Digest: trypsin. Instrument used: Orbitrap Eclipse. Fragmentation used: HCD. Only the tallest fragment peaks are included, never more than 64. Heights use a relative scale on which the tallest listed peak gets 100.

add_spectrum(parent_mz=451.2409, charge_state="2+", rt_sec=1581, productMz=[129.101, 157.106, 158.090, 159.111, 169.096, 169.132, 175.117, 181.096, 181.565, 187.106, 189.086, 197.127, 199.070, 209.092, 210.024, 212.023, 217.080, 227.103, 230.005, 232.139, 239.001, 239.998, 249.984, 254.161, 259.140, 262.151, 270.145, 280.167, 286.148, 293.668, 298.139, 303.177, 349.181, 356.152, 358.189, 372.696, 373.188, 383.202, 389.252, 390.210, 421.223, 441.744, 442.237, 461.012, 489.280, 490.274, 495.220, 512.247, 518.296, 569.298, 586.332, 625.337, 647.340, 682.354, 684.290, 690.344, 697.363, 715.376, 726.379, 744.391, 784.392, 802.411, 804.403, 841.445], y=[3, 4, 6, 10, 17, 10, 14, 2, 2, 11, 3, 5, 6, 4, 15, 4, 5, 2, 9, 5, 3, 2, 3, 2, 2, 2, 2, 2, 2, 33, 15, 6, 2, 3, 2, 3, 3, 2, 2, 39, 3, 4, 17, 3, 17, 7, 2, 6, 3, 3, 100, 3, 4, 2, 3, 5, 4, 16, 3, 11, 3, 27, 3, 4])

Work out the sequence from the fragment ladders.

The uncharged mass of the precursor at m/z 451.2409 (2+) is 900.467 Da.

From the C-terminus, the y series, with water plus one proton (19.018) as its origin:
y1 175.117: +156.099 = R
y2 232.139: +57.022 = G
y3 303.177: +71.038 = A
y4 390.210: +87.033 = S
y5 489.280: +99.070 = V
y6 586.332: +97.052 = P
y7 715.376: +129.044 = E
y8 802.411: +87.035 = S
MH+ exceeds the last y ion by 99.06, corresponding to V

Match: VSEPVSAGR, calculated mass 900.466 Da.

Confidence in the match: 0.99
Fragment ions: y1-H2O (157.106), y1-NH3 (158.090), a2 (159.111), b2-H2O (169.096), int PV-CO (169.132), y1 (175.117), b2 (187.106), int SE-CO (189.086), int PV (197.127), int SE-H2O (199.070), int EP-H2O (209.092), int SE (217.080), int EP (227.103), y2 (232.139), y3-NH3 (286.148), y6^2+ (293.668), b3-H2O (298.139), y3 (303.177), y7-H2O^2+ (349.181), y7^2+ (358.189), y4-NH3 (373.188), y4 (390.210), p-H2O^2+ (442.237), y5 (489.280), y6-NH3 (569.298), y6 (586.332), y7-H2O (697.363), y7 (715.376), y8-H2O (784.392), y8 (802.411)
Probably co-isolated: RPEEITR (2+), giving b2 (254.161), b3 (383.202), y3 (389.252), b4 (512.247), y4 (518.296), b6 (726.379), y6 (744.391)